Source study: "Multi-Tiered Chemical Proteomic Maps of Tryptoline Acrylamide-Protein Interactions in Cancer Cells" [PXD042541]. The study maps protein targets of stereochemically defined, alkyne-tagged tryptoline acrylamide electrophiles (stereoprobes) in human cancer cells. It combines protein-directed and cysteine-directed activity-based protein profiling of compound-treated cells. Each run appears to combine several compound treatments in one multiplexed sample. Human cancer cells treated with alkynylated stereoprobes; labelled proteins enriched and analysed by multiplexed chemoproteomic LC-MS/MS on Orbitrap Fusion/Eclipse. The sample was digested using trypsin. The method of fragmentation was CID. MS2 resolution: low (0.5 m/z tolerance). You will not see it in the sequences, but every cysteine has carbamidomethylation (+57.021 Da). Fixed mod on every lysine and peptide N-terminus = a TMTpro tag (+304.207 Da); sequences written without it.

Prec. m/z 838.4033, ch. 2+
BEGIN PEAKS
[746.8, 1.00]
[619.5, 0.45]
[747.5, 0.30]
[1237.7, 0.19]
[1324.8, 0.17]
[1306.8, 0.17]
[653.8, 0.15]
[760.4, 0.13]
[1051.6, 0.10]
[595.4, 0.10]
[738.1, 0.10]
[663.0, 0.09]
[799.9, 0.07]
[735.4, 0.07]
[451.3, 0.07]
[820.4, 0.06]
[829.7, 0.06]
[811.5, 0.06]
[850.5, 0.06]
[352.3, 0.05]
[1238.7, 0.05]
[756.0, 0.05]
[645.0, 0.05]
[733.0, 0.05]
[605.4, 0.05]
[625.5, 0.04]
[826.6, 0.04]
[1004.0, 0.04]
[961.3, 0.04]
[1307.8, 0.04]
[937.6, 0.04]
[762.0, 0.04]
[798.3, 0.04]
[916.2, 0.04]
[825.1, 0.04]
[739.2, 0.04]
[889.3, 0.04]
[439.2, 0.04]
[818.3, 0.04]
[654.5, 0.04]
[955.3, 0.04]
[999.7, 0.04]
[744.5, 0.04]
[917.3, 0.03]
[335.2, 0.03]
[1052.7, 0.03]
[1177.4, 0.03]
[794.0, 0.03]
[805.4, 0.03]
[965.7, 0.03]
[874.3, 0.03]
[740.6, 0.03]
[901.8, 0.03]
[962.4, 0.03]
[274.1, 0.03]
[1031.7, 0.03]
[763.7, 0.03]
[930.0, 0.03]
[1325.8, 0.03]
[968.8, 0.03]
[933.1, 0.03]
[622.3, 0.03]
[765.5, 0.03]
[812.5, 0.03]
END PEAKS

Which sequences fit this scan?
1. STELDSNWSWF - 0.99

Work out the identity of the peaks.
y2+ +WF 352.3 | y3+ +S 439.2 | y4+ +W 625.5 | b3+ +STE 622.3 | b4+ +L 735.4 | b5+ +D 850.5 | b6+ +S 937.6 | b7+ +N 1051.6 | b8+ +W 1237.7 | b9+ +S 1324.8 | b9-H2O+ 1306.8 | b7+ 13C 1052.7 | b8+ 13C 1238.7 | b9+ 13C 1325.8

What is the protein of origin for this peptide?
ADP-ribosylation factor GTPase-activating protein 3 (ARFGAP3, Q9NP61), residues 64 to 74.